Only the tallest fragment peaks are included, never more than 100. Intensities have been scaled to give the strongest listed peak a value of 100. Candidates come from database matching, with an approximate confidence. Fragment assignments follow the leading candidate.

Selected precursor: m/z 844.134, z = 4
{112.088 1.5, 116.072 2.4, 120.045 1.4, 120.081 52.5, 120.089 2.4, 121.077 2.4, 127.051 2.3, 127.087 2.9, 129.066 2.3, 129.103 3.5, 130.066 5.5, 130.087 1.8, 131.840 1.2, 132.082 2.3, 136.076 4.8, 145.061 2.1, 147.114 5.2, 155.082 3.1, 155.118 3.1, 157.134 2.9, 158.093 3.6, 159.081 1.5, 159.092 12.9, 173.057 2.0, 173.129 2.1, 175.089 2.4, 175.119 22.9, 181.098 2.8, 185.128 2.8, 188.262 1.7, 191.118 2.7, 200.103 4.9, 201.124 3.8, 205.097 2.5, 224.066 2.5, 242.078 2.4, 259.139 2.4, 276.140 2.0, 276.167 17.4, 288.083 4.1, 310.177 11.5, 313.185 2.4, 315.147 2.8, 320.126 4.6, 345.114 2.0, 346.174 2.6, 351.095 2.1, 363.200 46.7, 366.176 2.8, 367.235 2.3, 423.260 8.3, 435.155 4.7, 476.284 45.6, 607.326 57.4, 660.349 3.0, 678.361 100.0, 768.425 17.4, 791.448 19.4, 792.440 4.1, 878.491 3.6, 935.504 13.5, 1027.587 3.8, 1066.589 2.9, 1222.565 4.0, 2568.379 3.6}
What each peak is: 112.088 immonium R-NH3, 120.081 immonium F, 127.051 int SG-H2O, 127.087 int PG-CO, 129.066 int AG, 145.061 int SG, 155.082 int PG, 157.134 int LA-CO, 158.093 y1-NH3, 159.092 immonium W, 173.057 int GD, 173.129 int SL-CO, 175.119 y1, 185.128 int LA, 201.124 int SL, 205.097 int FG, 259.139 y2-NH3, 276.167 y2, 288.083 int GDD, 315.147 int WGA, 320.126 int FGD, 346.174 y3-NH3, 363.200 y3, 435.155 int FGDD, 476.284 y4, 607.326 y5, 660.349 y6-H2O, 678.361 y6, 791.448 y7, 935.504 y9
Candidate: VAGVPGDSGRM(+15.99)C(+57.02)INMEWGAFGDDGSLAMLSTR - uncertain or VAGVPGDSGRMC(+57.02)INM(+15.99)EWGAFGDDGSLAMLSTR - uncertain
The peaks do not settle the modification site.
Measured neutral mass: 3372.507 Da

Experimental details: Taxonomy: Homo sapiens. Fragmentation used: HCD.